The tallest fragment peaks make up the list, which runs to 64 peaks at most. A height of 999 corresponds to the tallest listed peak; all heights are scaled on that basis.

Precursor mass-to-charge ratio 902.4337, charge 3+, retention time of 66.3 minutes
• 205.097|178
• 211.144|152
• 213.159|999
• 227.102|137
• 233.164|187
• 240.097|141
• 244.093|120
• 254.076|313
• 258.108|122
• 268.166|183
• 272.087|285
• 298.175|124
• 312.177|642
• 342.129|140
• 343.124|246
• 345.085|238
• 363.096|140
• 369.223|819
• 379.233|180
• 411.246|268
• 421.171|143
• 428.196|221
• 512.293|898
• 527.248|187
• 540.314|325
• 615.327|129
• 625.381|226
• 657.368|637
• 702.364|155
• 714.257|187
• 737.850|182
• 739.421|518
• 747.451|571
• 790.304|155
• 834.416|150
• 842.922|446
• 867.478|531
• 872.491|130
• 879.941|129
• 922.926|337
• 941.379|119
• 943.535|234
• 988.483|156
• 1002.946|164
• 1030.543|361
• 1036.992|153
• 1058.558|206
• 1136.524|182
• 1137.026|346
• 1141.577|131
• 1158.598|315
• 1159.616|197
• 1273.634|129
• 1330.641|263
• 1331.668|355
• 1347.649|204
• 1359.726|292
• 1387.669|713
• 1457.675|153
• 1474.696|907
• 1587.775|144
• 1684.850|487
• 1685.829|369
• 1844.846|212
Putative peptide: VLFGTDGTDNPLSGGDQYQNITVHR at M+1
Assignment confidence: 0.50
Runners-up: VLFGTDGTDN[Deamidated]PLSGGDQYQNITVHR (0.35)
Ion assignments for the first candidate: 213.16 -> b2, 1474.70 -> y13, 512.29 -> y4, 1387.67 -> y12, 312.18 -> y2, 867.48 -> y7, 739.42 -> y6, 1684.85 -> y15, 842.92 -> y15^2+, 1030.54 -> y8, 1158.60 -> y9, 411.25 -> y3, 1330.64 -> y11, 625.38 -> y5, 527.25 -> PLSGGD internal, 737.85 -> y13^2+, 205.10 -> FG internal, 1457.68 -> y13-NH3, 211.14 -> PL internal, 834.42 -> y15-NH3^2+, 1587.78 -> y14, 421.17 -> FGTD internal, 1141.58 -> y9-NH3, 1273.63 -> y10, 298.18 -> PLS internal, 244.09 -> DQ internal

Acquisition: The sample was obtained from Homo sapiens. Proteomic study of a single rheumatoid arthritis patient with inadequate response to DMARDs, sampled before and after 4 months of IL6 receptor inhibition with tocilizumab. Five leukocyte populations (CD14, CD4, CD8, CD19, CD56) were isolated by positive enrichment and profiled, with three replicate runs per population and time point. Sample conditions: clinical group: rheumatoid arthritis; material: CD4+ T cells; treatment: tocilizumab; time: 4 months; method: LC-MS/MS Q Exactive. Precursor fragmentation: HCD.